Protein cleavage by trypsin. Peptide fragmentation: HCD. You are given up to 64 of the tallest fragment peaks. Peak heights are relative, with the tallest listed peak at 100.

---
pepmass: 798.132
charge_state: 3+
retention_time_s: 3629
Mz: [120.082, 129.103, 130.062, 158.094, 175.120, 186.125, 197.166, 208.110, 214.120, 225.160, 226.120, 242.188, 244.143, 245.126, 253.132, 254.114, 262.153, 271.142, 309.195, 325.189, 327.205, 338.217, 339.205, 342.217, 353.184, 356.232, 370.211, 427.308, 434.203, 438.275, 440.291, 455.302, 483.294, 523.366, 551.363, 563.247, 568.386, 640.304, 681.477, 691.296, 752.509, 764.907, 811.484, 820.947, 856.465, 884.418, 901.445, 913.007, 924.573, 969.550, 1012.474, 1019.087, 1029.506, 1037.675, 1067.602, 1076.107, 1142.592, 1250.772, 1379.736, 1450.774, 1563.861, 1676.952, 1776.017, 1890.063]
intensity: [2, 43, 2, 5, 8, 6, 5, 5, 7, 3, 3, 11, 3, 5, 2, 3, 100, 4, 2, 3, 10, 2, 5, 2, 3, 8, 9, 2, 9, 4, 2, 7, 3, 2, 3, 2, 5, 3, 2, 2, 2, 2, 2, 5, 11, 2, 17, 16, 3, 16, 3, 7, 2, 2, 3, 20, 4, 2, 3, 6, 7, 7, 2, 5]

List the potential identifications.
LKNVLLALQTRLQPLQEGDSR (confident)

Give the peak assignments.
ion	m/z
y1-17	158.094
y1	175.120
int(NV-28)	186.125
int(NV)	214.120
b2-17	225.160
int(QP)	226.120
b2	242.188
y2-18	244.143
y2-17	245.126
y2	262.153
int(NVL)	327.205
b3-17	339.205
int(KNV)	342.217
b3	356.232
a4	427.308
y4	434.203
b4-17	438.275
int(NVLL)	440.291
b4	455.302
b5-17	551.363
y5	563.247
b5	568.386
b6	681.477
b7	752.509
y14(2+)	820.947
y15(2+)	856.465
y8-17	884.418
y8	901.445
y16(2+)	913.007
y17(2+)	969.550
y9-17	1012.474
y18(2+)	1019.087
y9	1029.506
y19-17(2+)	1067.602
y19(2+)	1076.107
y10	1142.592

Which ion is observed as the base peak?
You are looking at y2 at m/z 262.153, which corresponds to the last 2 residues (SR), charge 1+.